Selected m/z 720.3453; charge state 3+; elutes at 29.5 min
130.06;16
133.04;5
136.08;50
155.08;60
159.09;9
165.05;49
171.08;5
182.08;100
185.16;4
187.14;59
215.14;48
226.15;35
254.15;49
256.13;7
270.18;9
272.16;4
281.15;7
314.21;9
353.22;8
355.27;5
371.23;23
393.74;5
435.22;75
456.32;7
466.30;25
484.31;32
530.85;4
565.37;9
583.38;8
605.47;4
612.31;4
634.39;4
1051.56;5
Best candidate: TLVGIVSWGSSTC[+57.0215]STSTPGVY - 0.90
Monoisotopic mass: 2158.0252 Da
Cleavages seen: 8 of 20
Protein: Chymotrypsinogen A (P00766)
Protein positions: 208-228
Stretches of unproven order: T1-L2, S7-T17, P18-G19
Labelled peaks:
immonium C(cam)	133.04
immonium Y	136.08
internal PG	155.08
immonium W	159.09
y1	182.08
a2	187.14
b2	215.14
internal PGV	254.15
internal TPG	256.13
internal LVG	270.18
y2	281.15
b3	314.21
b4-H2O	353.22
b4	371.23
y4	435.22
a5	456.32
b5-H2O	466.30
b5	484.31
b6-H2O	565.37
b6	583.38

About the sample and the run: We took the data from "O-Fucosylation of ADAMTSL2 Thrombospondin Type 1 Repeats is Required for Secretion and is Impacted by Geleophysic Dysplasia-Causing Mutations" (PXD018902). Sample from Mus musculus. Experimental condition: strain: HEK293T (expression host); material: purified recombinant ADAMTSL2-Myc-6xHis protein. Proteins were proteolysed with chymotrypsin. How were the spectra acquired? On Q Exactive, using HCD.